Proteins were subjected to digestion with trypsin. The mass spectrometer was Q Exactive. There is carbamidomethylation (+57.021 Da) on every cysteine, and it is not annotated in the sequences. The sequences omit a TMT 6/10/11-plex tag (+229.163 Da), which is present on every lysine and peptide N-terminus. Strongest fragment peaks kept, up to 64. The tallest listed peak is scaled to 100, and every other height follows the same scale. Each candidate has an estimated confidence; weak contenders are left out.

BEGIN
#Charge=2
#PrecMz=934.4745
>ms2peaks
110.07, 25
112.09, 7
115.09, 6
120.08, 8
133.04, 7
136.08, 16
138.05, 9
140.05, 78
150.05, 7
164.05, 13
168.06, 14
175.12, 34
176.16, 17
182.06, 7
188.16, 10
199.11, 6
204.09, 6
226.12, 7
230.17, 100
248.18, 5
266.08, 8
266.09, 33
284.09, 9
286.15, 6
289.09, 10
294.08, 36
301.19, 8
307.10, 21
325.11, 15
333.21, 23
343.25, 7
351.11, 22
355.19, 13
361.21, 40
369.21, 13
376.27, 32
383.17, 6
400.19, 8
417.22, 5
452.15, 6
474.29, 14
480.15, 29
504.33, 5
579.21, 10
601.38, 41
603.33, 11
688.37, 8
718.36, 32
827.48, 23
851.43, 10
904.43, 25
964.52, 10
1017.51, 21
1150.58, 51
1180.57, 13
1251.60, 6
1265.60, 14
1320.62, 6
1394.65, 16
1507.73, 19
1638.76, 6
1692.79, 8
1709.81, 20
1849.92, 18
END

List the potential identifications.
MIEDGEIYASINQR
Reliability: 99%
Runners-up: nothing close

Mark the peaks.
175.12 = y1; 417.22 = y3; 688.37 = y6; 851.43 = y7; 964.52 = y8; 1150.58 = y10; 1265.60 = y11; 1394.65 = y12; 1507.73 = y13; 361.21 = b1; 474.29 = b2; 603.33 = b3; 718.36 = b4; 904.43 = b6; 1017.51 = b7; 1180.57 = b8; 1251.60 = b9; 286.15 = y2-NH3; 400.19 = y3-NH3; 1320.62 = b10-H2O; 333.21 = a1; 112.09 = immonium R-NH3; 136.08 = immonium Y; 230.17 = cleaved tag

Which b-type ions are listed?
b1, b2, b3, b4, b6, b7, b8 and b9.

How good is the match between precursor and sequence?
Referenced to the computed m/z of 934.4747, the error is -0.2 ppm.